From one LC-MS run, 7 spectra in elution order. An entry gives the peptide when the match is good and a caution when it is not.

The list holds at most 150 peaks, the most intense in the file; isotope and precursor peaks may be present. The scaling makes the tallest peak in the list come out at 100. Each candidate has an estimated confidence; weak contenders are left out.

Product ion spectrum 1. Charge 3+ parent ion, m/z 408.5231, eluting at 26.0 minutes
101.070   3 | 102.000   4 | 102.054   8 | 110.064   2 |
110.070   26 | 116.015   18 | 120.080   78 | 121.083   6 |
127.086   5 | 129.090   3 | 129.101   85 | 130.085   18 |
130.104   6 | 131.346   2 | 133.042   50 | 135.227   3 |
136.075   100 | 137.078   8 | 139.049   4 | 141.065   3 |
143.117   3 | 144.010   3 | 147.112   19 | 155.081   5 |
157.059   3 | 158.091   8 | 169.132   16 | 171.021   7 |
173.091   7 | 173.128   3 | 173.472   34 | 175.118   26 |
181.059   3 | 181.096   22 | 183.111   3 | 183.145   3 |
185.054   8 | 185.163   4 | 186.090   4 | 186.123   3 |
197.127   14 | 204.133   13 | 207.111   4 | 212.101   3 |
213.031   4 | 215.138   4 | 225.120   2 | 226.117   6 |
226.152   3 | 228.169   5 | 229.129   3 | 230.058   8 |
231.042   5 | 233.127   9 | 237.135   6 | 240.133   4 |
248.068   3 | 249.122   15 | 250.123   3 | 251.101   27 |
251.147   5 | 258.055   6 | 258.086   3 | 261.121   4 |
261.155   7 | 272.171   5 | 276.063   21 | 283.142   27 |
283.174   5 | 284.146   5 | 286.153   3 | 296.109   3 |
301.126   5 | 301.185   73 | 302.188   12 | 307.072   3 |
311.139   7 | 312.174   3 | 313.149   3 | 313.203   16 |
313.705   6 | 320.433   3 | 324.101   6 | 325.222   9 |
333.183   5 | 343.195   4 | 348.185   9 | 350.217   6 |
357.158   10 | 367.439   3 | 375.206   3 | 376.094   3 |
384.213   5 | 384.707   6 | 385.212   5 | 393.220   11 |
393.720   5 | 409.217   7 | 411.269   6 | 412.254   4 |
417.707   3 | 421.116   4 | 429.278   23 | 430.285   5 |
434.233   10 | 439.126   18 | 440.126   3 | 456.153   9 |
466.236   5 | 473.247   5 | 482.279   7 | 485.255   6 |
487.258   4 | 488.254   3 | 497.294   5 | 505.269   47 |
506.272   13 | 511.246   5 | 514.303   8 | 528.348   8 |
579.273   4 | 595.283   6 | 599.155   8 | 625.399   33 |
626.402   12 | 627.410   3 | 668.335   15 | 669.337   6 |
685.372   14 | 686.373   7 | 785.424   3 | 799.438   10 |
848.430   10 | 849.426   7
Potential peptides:
  C(cam)DYC(cam)PVKPGK | very strong, 99%
Matched intensity: 44% | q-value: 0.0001
Assignments: 129.101 = y1-H2O; 130.085 = y1-NH3; 130.104 = y1-H2O+i; 133.042 = a1; 136.075 = Y immonium; 137.078 = Y immonium+i; 147.112 = y1; 186.123 = y2-H2O; 204.133 = y2; 248.068 = a2; 258.055 = b2-H2O; 276.063 = b2; 283.174 = y3-H2O; 301.185 = y3; 302.188 = y3+i; 313.203 = y6(2+); 313.705 = y6(2+)+i; 325.222 = int. PVK; 357.158 = int. C(cam)PV; 384.707 = y7-NH3(2+); 385.212 = y7-NH3(2+)+i; 393.220 = y7(2+); 393.720 = y7(2+)+i; 411.269 = y4-H2O; 412.254 = y4-NH3; 421.116 = b3-H2O; 429.278 = y4; 430.285 = y4+i; 439.126 = b3; 440.126 = b3+i; 466.236 = y8-NH3(2+); 485.255 = int. C(cam)PVK; 528.348 = y5; 599.155 = b4; 625.399 = y6; 626.402 = y6+i; 627.410 = y6+2i; 785.424 = y7

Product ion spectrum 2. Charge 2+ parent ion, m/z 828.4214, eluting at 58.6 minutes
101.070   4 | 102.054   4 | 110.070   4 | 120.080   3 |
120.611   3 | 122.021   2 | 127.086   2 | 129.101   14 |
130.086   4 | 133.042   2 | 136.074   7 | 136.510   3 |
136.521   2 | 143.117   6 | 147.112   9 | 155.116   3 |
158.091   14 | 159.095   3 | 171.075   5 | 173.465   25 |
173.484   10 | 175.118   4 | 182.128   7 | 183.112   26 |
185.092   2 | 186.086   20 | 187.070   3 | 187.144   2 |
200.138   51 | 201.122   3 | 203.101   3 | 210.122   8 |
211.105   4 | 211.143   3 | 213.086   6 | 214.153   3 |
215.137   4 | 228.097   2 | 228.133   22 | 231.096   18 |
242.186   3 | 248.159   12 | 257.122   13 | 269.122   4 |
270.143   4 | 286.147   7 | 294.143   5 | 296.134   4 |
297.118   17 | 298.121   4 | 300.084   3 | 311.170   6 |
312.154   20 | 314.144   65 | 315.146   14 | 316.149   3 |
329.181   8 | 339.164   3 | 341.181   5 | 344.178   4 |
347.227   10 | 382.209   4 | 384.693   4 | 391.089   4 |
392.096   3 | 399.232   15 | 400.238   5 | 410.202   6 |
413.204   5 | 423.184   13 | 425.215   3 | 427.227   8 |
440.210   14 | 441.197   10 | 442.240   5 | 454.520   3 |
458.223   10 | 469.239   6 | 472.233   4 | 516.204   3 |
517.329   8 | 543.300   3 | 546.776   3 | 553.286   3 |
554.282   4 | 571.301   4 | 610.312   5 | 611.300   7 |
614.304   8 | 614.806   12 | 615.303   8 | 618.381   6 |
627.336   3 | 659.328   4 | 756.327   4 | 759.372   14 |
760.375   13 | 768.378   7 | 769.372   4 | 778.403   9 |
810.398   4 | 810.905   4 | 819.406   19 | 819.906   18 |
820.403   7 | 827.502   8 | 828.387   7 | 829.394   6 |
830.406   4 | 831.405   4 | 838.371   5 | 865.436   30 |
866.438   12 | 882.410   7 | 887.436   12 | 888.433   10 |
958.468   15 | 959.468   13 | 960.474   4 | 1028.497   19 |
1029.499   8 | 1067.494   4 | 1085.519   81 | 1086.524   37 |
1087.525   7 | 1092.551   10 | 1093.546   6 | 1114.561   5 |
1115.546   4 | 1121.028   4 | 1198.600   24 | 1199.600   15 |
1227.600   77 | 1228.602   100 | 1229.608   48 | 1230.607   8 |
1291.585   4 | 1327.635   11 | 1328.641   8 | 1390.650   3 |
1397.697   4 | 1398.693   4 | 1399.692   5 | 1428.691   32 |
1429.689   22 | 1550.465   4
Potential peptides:
  QVTELGYSC(cam)TGLVTK | very strong, 99%
Matched intensity: 41% | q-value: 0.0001
Assignments: 101.070 = a1; 102.054 = E immonium; 129.101 = y1-H2O; 130.086 = y1-NH3; 133.042 = C(cam) immonium; 136.074 = Y immonium; 147.112 = y1; 200.138 = a2; 210.122 = b2-H2O; 211.105 = b2-NH3; 228.133 = b2; 248.159 = y2; 311.170 = b3-H2O; 312.154 = b3-NH3; 329.181 = b3; 344.178 = int. TEL; 347.227 = y3; 440.210 = b4-H2O; 441.197 = b4-NH3; 458.223 = b4; 517.329 = y5; 553.286 = b5-H2O; 554.282 = b5-NH3; 571.301 = b5; 610.312 = b6-H2O; 611.300 = b6-NH3; 618.381 = y6; 778.403 = y7; 819.406 = precursor-H2O(2+); 819.906 = precursor-H2O(2+)+i; 820.403 = precursor-H2O(2+)+2i; 865.436 = y8; 866.438 = y8+i; 1028.497 = y9; 1029.499 = y9+i; 1067.494 = y10-H2O; 1085.519 = y10; 1086.524 = y10+i; 1087.525 = y10+2i; 1198.600 = y11; 1199.600 = y11+i; 1291.585 = b12-H2O; 1327.635 = y12; 1328.641 = y12+i; 1390.650 = b13-H2O; 1428.691 = y13; 1429.689 = y13+i

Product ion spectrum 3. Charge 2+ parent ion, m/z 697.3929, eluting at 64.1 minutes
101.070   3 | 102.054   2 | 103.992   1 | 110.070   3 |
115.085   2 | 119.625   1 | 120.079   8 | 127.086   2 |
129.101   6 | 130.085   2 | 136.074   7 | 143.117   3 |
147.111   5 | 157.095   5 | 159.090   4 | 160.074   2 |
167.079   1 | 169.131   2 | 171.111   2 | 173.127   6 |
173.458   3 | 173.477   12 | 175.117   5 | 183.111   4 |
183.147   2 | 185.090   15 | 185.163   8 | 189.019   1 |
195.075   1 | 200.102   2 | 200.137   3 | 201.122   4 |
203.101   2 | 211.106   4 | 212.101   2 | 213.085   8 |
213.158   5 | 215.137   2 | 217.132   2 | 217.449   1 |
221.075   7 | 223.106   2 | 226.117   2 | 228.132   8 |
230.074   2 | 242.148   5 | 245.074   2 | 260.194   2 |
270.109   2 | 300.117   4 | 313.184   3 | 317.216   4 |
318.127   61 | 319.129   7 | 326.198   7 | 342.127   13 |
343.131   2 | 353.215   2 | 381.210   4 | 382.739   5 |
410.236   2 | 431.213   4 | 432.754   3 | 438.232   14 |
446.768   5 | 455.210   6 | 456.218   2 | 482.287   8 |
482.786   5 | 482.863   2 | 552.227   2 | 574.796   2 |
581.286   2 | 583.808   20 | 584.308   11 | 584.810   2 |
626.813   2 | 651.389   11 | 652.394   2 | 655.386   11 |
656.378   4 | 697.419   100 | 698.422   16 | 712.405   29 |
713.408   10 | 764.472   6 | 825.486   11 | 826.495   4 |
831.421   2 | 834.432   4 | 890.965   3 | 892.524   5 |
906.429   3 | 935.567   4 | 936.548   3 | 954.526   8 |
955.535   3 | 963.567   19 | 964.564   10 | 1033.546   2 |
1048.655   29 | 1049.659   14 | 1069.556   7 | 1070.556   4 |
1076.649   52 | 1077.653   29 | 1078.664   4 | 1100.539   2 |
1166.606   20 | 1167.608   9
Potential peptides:
  RVPQAVLQALPSD | very strong, 98%
Matched intensity: 37% | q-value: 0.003
Assignments: 101.070 = Q immonium; 221.075 = y2; 300.117 = y3-H2O; 313.184 = int. LQA; 318.127 = y3; 319.129 = y3+i; 326.198 = b6(2+); 382.739 = b7(2+); 410.236 = int. QALP; 431.213 = y4; 446.768 = b8(2+); 482.287 = b9(2+); 482.786 = b9(2+)+i; 651.389 = b6; 652.394 = b6+i; 764.472 = b7; 892.524 = b8; 935.567 = a9; 963.567 = b9; 964.564 = b9+i; 1048.655 = a10; 1049.659 = a10+i; 1076.649 = b10; 1077.653 = b10+i; 1078.664 = b10+2i
Further peaks fit a co-eluting peptide: LNPDELGPQALAR [z=2] - 175.117 = y1; 228.132 = b2; 655.386 = y6; 712.405 = y7; 825.486 = y8; 954.526 = y9; 1069.556 = y10; 1166.606 = y11

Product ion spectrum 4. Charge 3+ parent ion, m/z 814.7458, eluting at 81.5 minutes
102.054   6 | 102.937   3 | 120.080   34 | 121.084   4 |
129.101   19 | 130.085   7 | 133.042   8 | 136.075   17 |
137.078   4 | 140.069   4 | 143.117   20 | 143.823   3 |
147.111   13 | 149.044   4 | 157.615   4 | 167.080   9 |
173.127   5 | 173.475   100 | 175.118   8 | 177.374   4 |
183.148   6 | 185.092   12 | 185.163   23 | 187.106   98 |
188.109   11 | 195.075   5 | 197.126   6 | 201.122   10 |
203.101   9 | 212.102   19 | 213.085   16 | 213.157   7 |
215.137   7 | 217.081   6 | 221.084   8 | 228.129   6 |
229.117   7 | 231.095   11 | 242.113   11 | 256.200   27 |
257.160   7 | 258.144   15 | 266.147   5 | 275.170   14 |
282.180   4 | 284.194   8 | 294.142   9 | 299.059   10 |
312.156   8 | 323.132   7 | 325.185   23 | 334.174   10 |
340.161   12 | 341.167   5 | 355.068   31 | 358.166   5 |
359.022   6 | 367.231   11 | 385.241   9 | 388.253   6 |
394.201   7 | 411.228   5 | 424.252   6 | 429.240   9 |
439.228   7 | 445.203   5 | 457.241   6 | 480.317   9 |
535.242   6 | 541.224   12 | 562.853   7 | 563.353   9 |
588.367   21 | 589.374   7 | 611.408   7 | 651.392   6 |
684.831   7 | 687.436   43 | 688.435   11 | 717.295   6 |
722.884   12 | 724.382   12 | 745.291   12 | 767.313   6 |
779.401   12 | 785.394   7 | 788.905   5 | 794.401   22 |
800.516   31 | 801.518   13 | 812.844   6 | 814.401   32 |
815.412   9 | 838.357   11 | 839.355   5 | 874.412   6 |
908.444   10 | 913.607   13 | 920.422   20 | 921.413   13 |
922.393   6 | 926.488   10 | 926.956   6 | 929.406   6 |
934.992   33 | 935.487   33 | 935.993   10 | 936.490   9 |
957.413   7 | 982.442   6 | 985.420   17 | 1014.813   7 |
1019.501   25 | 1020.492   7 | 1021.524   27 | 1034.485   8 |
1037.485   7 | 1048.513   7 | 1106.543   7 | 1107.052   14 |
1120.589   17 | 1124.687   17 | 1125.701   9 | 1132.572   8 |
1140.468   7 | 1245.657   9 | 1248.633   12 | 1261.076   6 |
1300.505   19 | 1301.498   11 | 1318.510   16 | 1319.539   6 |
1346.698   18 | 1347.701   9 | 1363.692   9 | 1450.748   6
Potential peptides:
  ETVEDPRDESC(cam)PNLLVSLIQK | very strong, 99%
Matched intensity: 30% | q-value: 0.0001 | Source protein: Calpain-1 catalytic subunit-like protein (ROHU_007685, A0A498MIG2)
Assignments: 102.054 = a1; 129.101 = y1-H2O; 130.085 = y1-NH3; 133.042 = C(cam) immonium; 147.111 = y1; 203.101 = a2; 213.085 = b2-H2O; 231.095 = b2; 257.160 = y2-H2O; 258.144 = y2-NH3; 275.170 = y2; 312.156 = b3-H2O; 325.185 = int. PNL; 388.253 = y3; 562.853 = y10(2+); 563.353 = y10(2+)+i; 588.367 = y5; 589.374 = y5+i; 687.436 = y6; 688.435 = y6+i; 745.291 = int. PRDESC(cam); 800.516 = y7; 801.518 = y7+i; 812.844 = b14-H2O(2+); 913.607 = y8; 926.488 = y16-NH3(2+); 934.992 = y16(2+); 935.487 = y16(2+)+i; 935.993 = y16(2+)+2i; 936.490 = y16(2+)+3i; 1048.513 = y18-NH3(2+); 1124.687 = y10; 1140.468 = b10-H2O; 1300.505 = b11-H2O; 1301.498 = b11-H2O+i; 1318.510 = b11

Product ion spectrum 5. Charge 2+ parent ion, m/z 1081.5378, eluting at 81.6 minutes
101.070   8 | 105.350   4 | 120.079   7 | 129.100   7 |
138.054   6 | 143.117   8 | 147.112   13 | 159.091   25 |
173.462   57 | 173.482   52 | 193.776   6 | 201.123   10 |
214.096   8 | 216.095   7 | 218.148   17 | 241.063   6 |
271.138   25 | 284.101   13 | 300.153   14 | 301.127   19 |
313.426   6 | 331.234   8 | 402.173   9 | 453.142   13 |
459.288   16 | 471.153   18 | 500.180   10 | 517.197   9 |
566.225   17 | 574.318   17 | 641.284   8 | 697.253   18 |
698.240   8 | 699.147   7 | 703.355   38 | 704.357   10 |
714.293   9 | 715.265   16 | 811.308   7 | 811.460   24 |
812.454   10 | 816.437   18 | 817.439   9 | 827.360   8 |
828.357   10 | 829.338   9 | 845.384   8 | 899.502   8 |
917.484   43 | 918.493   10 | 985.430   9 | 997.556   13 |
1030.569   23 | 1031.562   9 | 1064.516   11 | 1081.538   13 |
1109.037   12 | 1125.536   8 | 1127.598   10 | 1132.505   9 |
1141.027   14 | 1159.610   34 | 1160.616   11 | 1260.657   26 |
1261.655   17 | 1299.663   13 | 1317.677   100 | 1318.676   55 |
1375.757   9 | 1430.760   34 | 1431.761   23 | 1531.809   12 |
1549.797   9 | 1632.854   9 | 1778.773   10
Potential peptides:
  WNTDNTLGTEITIEDQIAK | moderate, 70%
  WNTDNTLGTEITLEDQLAK | very weak, 30%
Leucine and isoleucine cannot be told apart here.
Assignments (best match): 101.070 = Q immonium; 129.100 = y1-H2O; 147.112 = y1; 159.091 = W immonium; 201.123 = y2-NH3; 216.095 = int. NT; 218.148 = y2; 284.101 = b2-NH3; 301.127 = b2; 331.234 = y3; 402.173 = b3; 459.288 = y4; 517.197 = b4; 574.318 = y5; 703.355 = y6; 704.357 = y6+i; 715.265 = b6-NH3; 816.437 = y7; 817.439 = y7+i; 827.360 = b7-H2O; 917.484 = y8; 918.493 = y8+i; 985.430 = b9-H2O; 1030.569 = y9; 1159.610 = y10; 1160.616 = y10+i; 1260.657 = y11; 1261.655 = y11+i; 1299.663 = y12-H2O; 1317.677 = y12; 1318.676 = y12+i; 1430.760 = y13; 1431.761 = y13+i; 1531.809 = y14

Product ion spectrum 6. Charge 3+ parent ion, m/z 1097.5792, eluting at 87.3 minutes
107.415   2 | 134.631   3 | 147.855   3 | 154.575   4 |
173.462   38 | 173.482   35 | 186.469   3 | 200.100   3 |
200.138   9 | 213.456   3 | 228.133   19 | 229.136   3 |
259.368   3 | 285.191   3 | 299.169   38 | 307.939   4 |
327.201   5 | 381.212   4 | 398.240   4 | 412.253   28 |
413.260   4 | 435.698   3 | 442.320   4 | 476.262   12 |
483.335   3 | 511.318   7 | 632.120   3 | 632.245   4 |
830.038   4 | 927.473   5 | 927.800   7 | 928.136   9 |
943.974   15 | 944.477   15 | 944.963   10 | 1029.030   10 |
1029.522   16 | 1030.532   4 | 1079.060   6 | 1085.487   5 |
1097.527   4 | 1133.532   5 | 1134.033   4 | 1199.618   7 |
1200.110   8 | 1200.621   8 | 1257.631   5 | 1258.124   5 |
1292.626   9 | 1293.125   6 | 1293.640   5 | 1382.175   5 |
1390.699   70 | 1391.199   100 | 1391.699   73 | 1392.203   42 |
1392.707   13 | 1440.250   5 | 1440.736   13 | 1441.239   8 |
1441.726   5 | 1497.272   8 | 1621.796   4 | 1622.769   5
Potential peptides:
  NLALVPVADNQVAVPSSVGGMVRPVTGADMGIR | strong, 90%
Matched intensity: 64% | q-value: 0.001 | Source protein: Syndecan binding 2 (ROHU_030199, A0A498LUF9)
Assignments: 200.138 = a2; 228.133 = b2; 229.136 = b2+i; 299.169 = b3; 398.240 = int. QVAV; 412.253 = b4; 413.260 = b4+i; 476.262 = y4; 511.318 = b5; 943.974 = y19(2+); 944.477 = y19(2+)+i; 1029.030 = y21(2+); 1199.618 = y24(2+); 1200.110 = y24(2+)+i; 1200.621 = y24(2+)+2i; 1292.626 = y26(2+); 1293.125 = y26(2+)+i; 1382.175 = y28-NH3(2+); 1390.699 = y28(2+); 1391.199 = y28(2+)+i; 1391.699 = y28(2+)+2i; 1392.203 = y28(2+)+3i; 1440.250 = y29(2+)

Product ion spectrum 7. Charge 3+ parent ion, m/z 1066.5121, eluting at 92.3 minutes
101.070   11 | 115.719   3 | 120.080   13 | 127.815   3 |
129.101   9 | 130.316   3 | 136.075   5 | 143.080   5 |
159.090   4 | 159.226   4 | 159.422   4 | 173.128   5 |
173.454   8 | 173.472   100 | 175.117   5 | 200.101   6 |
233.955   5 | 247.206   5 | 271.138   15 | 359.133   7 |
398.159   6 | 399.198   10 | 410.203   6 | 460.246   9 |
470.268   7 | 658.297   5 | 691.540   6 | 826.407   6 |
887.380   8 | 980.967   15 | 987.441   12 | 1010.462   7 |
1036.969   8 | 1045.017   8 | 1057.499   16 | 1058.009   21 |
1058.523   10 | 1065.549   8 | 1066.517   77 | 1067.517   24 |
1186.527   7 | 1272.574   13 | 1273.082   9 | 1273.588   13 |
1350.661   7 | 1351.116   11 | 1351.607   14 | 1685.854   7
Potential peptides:
  AAQAGVGVGDWLVSISDANAEEMTHVEAQNK | strong, 90%
Matched intensity: 29% | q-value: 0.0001 | Source protein: PDZ and LIM domain 7 isoform X2 (ROHU_018838, A0A498N3Z6)
Assignments: 101.070 = Q immonium; 129.101 = y1-H2O; 143.080 = b2; 159.090 = W immonium; 271.138 = b3; 359.133 = int. GDW; 399.198 = b5; 460.246 = y4; 658.297 = y11(2+); 826.407 = b10; 887.380 = y16(2+); 987.441 = y18(2+); 1036.969 = y19(2+); 1057.499 = y9; 1186.527 = y10; 1272.574 = y23(2+); 1273.082 = y23(2+)+i; 1273.588 = y23(2+)+2i

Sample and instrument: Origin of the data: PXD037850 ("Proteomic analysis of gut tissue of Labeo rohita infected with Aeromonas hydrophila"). Taxonomy: Labeo rohita. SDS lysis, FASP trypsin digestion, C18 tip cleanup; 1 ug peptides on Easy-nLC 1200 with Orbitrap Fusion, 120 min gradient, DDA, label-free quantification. Sample conditions: material: intestine tissue; treatment: vehicle (PBS injection); time: 48 hours post infection. The digestion used trypsin. For these measurements the instrument was Orbitrap Fusion and fragmentation was done by HCD.